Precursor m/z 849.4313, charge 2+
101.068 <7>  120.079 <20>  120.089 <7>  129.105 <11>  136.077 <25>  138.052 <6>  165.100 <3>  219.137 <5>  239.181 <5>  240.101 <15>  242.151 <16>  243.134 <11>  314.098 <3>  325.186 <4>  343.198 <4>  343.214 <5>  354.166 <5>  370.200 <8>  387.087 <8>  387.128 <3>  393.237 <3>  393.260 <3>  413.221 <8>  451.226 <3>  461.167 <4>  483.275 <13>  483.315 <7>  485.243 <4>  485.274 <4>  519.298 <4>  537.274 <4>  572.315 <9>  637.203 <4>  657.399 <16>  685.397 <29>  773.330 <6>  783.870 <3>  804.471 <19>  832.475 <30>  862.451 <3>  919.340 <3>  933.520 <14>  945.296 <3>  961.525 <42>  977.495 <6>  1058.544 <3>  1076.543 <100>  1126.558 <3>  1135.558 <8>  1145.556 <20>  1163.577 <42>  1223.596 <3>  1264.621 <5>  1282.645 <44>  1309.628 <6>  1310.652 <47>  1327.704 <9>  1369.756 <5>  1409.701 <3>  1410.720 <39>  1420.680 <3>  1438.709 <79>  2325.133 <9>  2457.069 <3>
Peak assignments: b9 at 1076.543 | b12 at 1438.709 | b11 at 1310.652 | a11 at 1282.645 | b10 at 1163.577 | b8 at 961.525 | a12 at 1410.720 | b7 at 832.475 | b6 at 685.397 | b10-H2O at 1145.556 | immonium F at 120.079 | a7 at 804.471 | y2-H2O at 242.151 | a8 at 933.520 | y2-NH3 at 243.134 | b5 at 572.315 | b3 at 343.214 | int. QTL at 343.198 | int. QTL-H2O at 325.186 | y9 at 1126.558 | b13²⁺ at 783.870 | b12-H2O at 1420.680 | b9-H2O at 1058.544
Assignment: VSRQTLFEDSFQQI, 99%
PTMs: none
Elemental formula: C75H116N20O25
Precursor mass error: +3.5 ppm
Intensity explained: 69%
Bond coverage: 10 of 13
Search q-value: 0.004
Residues whose order the peaks leave open: V1-R3, Q4-T5

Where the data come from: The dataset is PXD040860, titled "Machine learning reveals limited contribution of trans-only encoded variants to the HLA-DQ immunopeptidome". Sample organism: Homo sapiens. Experimental condition: run type: fraction series; strain: IHW09004; material: HLA-homozygous B lymphoblastoid cells; medium: RPMI with 15% fetal bovine serum and sodium pyruvate; extract: HLA-DQ-bound peptides (SPVL3 antibody affinity eluate); fraction: RP-HPLC fraction 24. Digestion enzyme: none used. Instrument for these spectra: TripleTOF 5600.